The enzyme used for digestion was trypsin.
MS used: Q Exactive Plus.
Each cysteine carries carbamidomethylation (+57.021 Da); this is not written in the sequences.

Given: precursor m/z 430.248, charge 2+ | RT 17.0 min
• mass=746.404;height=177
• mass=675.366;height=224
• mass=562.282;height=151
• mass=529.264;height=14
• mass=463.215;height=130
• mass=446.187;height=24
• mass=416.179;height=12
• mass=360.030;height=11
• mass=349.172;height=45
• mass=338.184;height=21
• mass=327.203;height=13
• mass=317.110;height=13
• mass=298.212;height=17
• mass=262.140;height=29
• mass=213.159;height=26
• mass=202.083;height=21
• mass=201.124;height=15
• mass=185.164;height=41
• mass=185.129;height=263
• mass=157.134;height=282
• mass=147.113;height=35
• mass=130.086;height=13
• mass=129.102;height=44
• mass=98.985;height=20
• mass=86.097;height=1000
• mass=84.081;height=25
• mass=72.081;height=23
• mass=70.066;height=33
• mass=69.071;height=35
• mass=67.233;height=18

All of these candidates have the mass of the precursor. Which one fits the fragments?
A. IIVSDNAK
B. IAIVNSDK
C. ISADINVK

B
Matched b and y fragment ions: 2 for A, 10 for B and 3 for C.

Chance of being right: 99%
Peak identities:
y1 147.113
y2 262.140
y3 349.172
y4 463.215
y5 562.282
y6 675.366
y6(2+) 338.184
y7 746.404
b2 185.129
b3 298.212
y1-18 129.102
y1-17 130.086
y4-17 446.187
a2 157.134
internal-IV-28 185.164
internal-NS 202.083
internal-IV 213.159
internal-NSD 317.110
internal-IVN 327.203
internal-VNSD 416.179
V immonium 72.081
K-17 immonium 84.081
L/I immonium 86.097